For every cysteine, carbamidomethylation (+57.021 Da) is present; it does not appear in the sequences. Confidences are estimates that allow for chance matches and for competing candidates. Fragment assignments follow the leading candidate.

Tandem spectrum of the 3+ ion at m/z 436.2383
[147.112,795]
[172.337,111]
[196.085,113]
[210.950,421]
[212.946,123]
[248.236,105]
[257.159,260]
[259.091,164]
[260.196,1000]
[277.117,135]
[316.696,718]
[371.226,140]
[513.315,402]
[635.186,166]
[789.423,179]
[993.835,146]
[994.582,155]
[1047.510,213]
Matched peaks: y1 147.112, y2 260.196, b4 513.315, b4 2+ 257.159, b6 789.423, b8 1047.510, y3-H2O 371.226, int. EE 259.091, int. FE 277.117
Potential peptides:
  RKLDFEEELK (probable, 90%)
Modified residues: none; Mass error: +0.2 ppm; Intensity explained: 61%; Backbone bonds with an ion: 4 of 9; Measured neutral mass: 1305.693 Da; Order not fixed by the main ion series: R1-D4, F5-E6

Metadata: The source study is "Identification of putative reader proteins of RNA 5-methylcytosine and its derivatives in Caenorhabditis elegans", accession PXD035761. Sampled organism(s): Caenorhabditis elegans. The sample: material: whole worm lysate, RNA bait pulldown; time: gravid adult; medium: NGM plates with E. coli HB101. enzyme=trypsin. These spectra were measured on Q Exactive. Fragment m/z values are singly charged equivalents where a charge could be assigned, and as recorded otherwise.